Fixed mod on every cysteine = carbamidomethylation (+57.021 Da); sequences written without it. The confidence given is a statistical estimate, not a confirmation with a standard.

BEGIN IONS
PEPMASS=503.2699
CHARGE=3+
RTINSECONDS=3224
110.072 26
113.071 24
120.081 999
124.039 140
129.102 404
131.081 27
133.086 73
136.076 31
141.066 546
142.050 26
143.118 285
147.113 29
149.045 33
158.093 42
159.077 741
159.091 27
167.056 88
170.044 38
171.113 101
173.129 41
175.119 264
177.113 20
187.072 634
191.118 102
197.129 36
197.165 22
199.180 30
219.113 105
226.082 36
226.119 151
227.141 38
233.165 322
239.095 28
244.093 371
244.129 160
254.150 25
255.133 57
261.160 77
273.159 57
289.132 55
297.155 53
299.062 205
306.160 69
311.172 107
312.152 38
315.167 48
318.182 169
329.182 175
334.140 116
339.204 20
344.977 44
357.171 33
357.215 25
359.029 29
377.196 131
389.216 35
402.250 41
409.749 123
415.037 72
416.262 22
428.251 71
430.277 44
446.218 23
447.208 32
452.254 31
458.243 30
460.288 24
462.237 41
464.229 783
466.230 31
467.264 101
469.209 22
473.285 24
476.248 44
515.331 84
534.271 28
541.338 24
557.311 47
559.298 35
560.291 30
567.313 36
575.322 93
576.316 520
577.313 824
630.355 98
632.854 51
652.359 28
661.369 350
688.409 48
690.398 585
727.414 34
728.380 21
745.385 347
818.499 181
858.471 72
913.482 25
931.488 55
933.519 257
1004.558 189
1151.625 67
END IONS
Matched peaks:
  175.119 y1 +R
  306.160 y2 +M
  377.196 y3 +A
  464.229 y4 +S
  577.313 y5 +L
  690.398 y6 +L
  818.499 y7 +K
  409.749 y7^2
  933.519 y8 +D
  467.264 y8^2
  1004.558 y9 +A
  1151.625 y10 +F
  576.316 y10^2
  632.854 y11^2 +L
  661.369 y12^2 +G
  187.072 b2 +GE
  244.093 b3 +G
  931.488 b9
  158.093 y1-NH3
  289.132 y2-NH3
  446.218 y4-H2O
  559.298 y5-H2O
  560.291 y5-NH3
  567.313 y10-H2O^2
  652.359 y12-H2O^2
  226.082 b3-H2O
  913.482 b9-H2O
  159.077 a2
  143.118 internal GL-CO
  171.113 internal GL
  191.118 internal FA-CO
  219.113 internal FA
  233.165 internal LF-CO
  244.129 internal DK
  261.160 internal LF
  315.167 internal ADK
  318.182 internal GLF
  334.140 internal FAD
  357.215 internal DKL
  389.216 internal GLFA
  428.251 internal ADKL
  462.237 internal FADK
  120.081 imm(F)
Proposed peptides:
- GEGLFADKLLSAMR, probability 0.99
Elemental formula: C66H110N18O20S | Matched intensity: 70% | Bond coverage: 12 of 13 | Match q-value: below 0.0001 | Protein match: 6-phosphogluconate dehydrogenase (gnd, Q0RQF3) | Location: 313-326 | Stretches of unproven order: G1-E2

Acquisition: The sample was obtained from Frankia alni ACN14a. Sample conditions: strain: ACN14a. Digestion: trypsin. Which instrument? Q Exactive.